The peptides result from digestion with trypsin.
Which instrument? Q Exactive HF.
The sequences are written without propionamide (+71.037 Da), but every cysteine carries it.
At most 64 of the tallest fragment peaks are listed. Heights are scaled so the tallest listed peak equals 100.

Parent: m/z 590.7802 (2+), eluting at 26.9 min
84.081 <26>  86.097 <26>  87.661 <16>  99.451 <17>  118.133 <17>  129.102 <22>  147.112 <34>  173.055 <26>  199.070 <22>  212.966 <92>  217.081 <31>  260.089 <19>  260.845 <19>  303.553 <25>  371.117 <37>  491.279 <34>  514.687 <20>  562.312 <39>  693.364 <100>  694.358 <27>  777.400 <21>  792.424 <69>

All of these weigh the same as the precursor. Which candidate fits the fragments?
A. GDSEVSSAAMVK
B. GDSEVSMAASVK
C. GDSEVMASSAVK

Candidate C, GDSEVMASSAVK.

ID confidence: confident, 99%
Peak annotations:
  147.112 y1
  491.279 y5
  562.312 y6
  693.364 y7
  792.424 y8
  173.055 b2
  260.089 b3
  129.102 y1-18
  371.117 b4-18
  199.070 int SE-18
  217.081 int SE
  84.081 imm(K-17)